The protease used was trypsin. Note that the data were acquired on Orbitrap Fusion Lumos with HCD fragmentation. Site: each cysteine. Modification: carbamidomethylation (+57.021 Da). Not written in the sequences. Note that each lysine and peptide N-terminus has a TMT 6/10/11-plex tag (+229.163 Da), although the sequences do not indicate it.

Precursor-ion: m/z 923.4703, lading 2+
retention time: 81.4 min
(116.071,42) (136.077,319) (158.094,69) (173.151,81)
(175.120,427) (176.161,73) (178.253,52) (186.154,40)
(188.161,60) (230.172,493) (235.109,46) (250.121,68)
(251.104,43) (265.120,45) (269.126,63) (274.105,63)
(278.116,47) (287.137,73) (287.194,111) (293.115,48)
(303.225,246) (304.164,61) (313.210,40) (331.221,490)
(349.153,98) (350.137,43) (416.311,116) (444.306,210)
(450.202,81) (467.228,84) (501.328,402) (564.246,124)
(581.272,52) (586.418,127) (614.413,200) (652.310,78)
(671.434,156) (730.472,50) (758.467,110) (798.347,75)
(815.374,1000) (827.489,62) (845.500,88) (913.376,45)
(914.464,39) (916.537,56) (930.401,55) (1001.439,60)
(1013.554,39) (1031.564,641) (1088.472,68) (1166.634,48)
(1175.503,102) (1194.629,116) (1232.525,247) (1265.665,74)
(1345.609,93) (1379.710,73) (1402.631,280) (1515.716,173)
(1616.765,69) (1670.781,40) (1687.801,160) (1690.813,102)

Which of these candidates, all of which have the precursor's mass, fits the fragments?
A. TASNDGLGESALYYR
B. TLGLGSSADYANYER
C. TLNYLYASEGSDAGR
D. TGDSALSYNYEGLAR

Option: B; peptide: TLGLGSSADYANYER. Ion types: b and y; matched: 3 for A, 26 for B, 5 for C and 3 for D.

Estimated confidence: 0.99
Fragment assignments: imm(Y) at 136.077; y1-NH3 at 158.094; y1 at 175.120; intact tag at 230.172; int YA at 235.109; int NY-CO at 250.121; int YE-CO at 265.120; int SAD at 274.105; int NY at 278.116; y2-NH3 at 287.137; int YE at 293.115; a1 at 303.225; y2 at 304.164; b1 at 331.221; int YAN at 349.153; int ADY at 350.137; a2 at 416.311; b2 at 444.306; y3-NH3 at 450.202; y3 at 467.228; b3 at 501.328; y4-NH3 at 564.246; y4 at 581.272; a4 at 586.418; b4 at 614.413; y5 at 652.310; b5 at 671.434; a6 at 730.472; b6 at 758.467; y6-NH3 at 798.347; y6 at 815.374; b7-H2O at 827.489; b7 at 845.500; y7-NH3 at 913.376; prec-H2O++ at 914.464; b8 at 916.537; y7 at 930.401; y8 at 1001.439; b9-H2O at 1013.554; b9 at 1031.564; y9 at 1088.472; a10 at 1166.634; y10 at 1175.503; b10 at 1194.629; y11 at 1232.525; b11 at 1265.665; y12 at 1345.609; b12 at 1379.710; y13 at 1402.631; y14 at 1515.716